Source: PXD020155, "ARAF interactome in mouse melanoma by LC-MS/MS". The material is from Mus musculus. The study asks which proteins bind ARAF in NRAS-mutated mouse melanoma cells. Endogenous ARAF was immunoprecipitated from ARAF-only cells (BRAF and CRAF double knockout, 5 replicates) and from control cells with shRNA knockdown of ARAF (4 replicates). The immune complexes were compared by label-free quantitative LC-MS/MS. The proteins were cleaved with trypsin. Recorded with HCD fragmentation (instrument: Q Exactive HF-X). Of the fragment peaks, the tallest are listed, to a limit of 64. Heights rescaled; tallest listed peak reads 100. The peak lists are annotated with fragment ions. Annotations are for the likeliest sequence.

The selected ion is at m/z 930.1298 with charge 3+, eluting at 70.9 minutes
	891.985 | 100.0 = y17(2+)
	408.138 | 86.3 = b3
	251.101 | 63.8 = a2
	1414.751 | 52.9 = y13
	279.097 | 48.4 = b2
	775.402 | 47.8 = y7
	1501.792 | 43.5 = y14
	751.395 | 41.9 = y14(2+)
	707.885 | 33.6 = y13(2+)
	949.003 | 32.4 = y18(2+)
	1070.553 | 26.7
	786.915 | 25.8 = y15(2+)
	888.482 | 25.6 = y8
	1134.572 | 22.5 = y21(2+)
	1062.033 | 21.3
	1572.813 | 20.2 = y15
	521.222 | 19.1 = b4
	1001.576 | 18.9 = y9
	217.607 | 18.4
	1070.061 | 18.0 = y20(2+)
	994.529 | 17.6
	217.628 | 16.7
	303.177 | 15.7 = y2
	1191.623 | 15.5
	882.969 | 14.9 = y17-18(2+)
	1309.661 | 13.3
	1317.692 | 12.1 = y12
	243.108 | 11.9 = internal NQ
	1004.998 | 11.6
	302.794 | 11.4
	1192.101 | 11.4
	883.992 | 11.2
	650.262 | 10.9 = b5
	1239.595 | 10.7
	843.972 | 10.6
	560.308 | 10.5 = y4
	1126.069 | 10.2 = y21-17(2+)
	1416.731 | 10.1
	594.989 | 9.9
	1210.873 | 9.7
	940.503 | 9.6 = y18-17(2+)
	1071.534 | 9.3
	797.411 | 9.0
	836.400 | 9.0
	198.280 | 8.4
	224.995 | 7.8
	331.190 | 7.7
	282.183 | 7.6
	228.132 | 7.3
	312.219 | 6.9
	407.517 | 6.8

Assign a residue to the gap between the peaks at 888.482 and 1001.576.
gap=113.094; residue=leucine or isoleucine (L/I); residue mass=113.084

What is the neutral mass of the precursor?
2787.368 Da, i.e. (m/z − 1.00728) × 3.

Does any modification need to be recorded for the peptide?
No, nothing to report.

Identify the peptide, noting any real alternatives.
DYEIENQNPLASPTNTLLGSAKEQR
Est. probability: 0.99